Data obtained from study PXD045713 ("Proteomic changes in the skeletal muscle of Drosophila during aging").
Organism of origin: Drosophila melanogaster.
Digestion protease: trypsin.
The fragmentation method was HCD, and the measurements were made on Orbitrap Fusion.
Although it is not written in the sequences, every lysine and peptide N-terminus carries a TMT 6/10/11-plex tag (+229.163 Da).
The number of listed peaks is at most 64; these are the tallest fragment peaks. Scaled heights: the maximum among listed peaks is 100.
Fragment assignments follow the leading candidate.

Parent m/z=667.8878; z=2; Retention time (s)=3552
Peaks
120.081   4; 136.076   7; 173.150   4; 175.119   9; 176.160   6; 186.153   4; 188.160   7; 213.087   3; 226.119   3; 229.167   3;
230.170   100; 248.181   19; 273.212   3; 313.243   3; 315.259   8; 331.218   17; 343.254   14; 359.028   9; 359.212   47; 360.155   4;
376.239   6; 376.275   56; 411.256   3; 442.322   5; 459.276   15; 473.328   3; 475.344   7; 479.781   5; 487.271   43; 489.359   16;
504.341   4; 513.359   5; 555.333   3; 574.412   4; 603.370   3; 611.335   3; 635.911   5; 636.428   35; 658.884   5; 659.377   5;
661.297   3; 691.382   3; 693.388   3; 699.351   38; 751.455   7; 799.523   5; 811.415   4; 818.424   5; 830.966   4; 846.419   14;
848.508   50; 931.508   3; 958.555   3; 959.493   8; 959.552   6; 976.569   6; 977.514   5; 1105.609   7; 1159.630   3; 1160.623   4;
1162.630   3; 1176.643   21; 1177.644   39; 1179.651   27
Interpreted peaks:
376.275	y1
489.359	y2
636.428	y3
751.455	y4
848.508	y5
976.569	y6
359.212	b1
487.271	b2
699.351	b4
846.419	b5
958.555	y6-H2O
479.781	y6-H2O(2+)
331.218	a1
459.276	a2
818.424	a5
658.884	prec-H2O(2+)
659.377	prec-NH3(2+)
213.087	PD internal
226.119	QP internal
360.155	PDF internal
120.081	immonium F
230.170	tag ion
Ranked matches:
1. EQPDFLK	high, 99%
Theoretical neutral mass: 1333.7647 Da | Precursor mass error: -2.8 ppm | Explained intensity: 62% | Bonds covered: 6 of 6 | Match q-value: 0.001 | Protein match: RE66124p (CG13657, Q8SZQ8) | Taxon: Drosophila melanogaster | Order not shown by the fragments: none